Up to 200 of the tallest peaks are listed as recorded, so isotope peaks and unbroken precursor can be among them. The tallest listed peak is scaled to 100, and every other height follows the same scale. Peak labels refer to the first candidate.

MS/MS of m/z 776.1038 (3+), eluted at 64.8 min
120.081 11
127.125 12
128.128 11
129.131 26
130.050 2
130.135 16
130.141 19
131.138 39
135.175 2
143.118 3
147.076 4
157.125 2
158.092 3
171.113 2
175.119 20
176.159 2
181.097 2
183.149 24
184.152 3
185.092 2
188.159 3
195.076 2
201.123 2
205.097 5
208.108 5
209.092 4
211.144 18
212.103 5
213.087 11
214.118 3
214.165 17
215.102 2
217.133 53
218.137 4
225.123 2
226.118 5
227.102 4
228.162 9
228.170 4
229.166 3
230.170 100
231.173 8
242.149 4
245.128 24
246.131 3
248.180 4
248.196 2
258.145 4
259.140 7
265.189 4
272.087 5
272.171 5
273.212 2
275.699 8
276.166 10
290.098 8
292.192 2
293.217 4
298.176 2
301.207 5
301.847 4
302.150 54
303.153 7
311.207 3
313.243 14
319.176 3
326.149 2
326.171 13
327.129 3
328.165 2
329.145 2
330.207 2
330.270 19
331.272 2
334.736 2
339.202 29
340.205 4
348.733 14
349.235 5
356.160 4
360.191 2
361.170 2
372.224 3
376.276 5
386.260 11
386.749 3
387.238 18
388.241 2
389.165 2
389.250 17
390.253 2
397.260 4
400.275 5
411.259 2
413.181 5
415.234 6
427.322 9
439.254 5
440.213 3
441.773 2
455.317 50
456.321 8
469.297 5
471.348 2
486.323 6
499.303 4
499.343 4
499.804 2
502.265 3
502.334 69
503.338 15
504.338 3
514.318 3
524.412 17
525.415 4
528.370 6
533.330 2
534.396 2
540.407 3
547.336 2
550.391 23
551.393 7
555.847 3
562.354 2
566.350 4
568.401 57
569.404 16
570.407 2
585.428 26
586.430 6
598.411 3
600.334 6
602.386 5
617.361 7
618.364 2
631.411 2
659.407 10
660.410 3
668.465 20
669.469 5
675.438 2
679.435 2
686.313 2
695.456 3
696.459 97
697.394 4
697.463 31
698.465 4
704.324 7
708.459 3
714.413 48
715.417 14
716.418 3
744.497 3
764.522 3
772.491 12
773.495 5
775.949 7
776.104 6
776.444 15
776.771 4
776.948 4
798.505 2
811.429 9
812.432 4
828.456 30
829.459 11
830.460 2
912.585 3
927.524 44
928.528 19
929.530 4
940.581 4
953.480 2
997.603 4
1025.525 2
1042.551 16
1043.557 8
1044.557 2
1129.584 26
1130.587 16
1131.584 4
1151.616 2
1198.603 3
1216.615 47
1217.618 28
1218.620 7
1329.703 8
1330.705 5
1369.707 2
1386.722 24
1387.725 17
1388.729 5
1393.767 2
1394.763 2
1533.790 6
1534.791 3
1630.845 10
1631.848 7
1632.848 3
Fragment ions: 175.119 (y1 +R); 276.166 (y2 +T); 389.250 (y3 +I); 502.334 (y4 +I); 617.361 (y5 +D); 714.413 (y6 +P); 828.456 (y7 +N); 927.524 (y8 +V); 1042.551 (y9 +D); 1129.584 (y10 +S); 1216.615 (y11 +S); 1329.703 (y12 +L); 1386.722 (y13 +G); 1533.790 (y14 +F); 1630.845 (y15 +P); 455.317 (b2 +K[TMT6plex]P); 228.162 (b2^2); 568.401 (b3 +L); 696.459 (b4 +Q); 348.733 (b4^2); 397.260 (b5^2 +P); 940.581 (b6 +F); 997.603 (b7 +G); 499.303 (b7^2); 555.847 (b8^2 +L); 158.092 (y1-17); 259.140 (y2-17); 372.224 (y3-17); 600.334 (y5-17); 697.394 (y6-17); 811.429 (y7-17); 1025.525 (y9-17); 1198.603 (y11-18); 550.391 (b3-18); 275.699 (b3-18^2); 679.435 (b4-17); 547.336 (b8-17^2); 330.270 (a1); 427.322 (a2); 540.407 (a3); 668.465 (a4); 912.585 (a6); 776.104 (parent^3); 143.118 (internal-GL-28); 171.113 (internal-GL); 183.149 (internal-PL-28); 185.092 (internal-PD-28); 201.123 (internal-LS); 205.097 (internal-FG); 211.144 (internal-PL); 212.103 (internal-NP); 213.087 (internal-PD); 214.118 (internal-VN); 215.102 (internal-DV); 217.133 (internal-PF-28); 226.118 (internal-QP); 242.149 (internal-LQ); 245.128 (internal-PF); 258.145 (internal-GLS); 272.087 (internal-SSD-18); 290.098 (internal-SSD); 302.150 (internal-PFG); 326.171 (internal-PDI); 327.129 (internal-NPD); 329.145 (internal-DVN); 339.202 (internal-PLQ); 389.165 (internal-SSDV); 415.234 (internal-PFGL); 439.254 (internal-PDII); 440.213 (internal-NPDI); 502.265 (internal-PFGLS); 120.081 (immonium F); 230.170 (tag ion); 127.125 (reporter); 128.128 (reporter); 129.131 (reporter); 130.135 (reporter); 130.141 (reporter); 131.138 (reporter); 184.152 (internal-PL-28 iso1); 218.137 (internal-PF-28 iso1); 231.173 (tag ion iso1); 246.131 (internal-PF iso1); 303.153 (internal-PFG iso1); 331.272 (a1 iso1); 340.205 (internal-PLQ iso1); 349.235 (b4^2 iso1); 390.253 (y3 iso1); 456.321 (b2 iso1); 499.804 (b7^2 iso1); 503.338 (y4 iso1); 504.338 (y4 iso2); 551.393 (b3-18 iso1); 569.404 (b3 iso1); 570.407 (b3 iso2); 618.364 (y5 iso1); 669.469 (a4 iso1); 697.463 (b4 iso1); 698.465 (b4 iso2); 715.417 (y6 iso1); 716.418 (y6 iso2); 776.444 (parent^3 iso1); 776.771 (parent^3 iso2); 812.432 (y7-17 iso1); 829.459 (y7 iso1); 830.460 (y7 iso2); 928.528 (y8 iso1); 929.530 (y8 iso2); 1043.557 (y9 iso1); 1044.557 (y9 iso2); 1130.587 (y10 iso1); 1131.584 (y10 iso2); 1217.618 (y11 iso1); 1218.620 (y11 iso2); 1330.705 (y12 iso1); 1387.725 (y13 iso1); 1388.729 (y13 iso2); 1534.791 (y14 iso1); 1631.848 (y15 iso1); 1632.848 (y15 iso2)
Hits:
  K[TMT6plex]PLQPFGLSSDVNPDIITR: 90%
  [TMT6plex]-KPLQPFGLSSDVNPDIITR: 10%
Modifications: a TMT 6/10/11-plex tag on K1; Chemical formula: C102[13C]4H173N26[15N]O31; Calculated mass: 2325.2895 Da; Explained intensity: 82%; Backbone bonds with an ion: 17 of 18; Observed mass: 2325.290 Da

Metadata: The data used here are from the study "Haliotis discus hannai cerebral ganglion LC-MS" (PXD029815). Source species: Haliotis discus hannai. Proteolysis was carried out with trypsin. The fragmentation method was HCD, and the measurements were made on LTQ FT.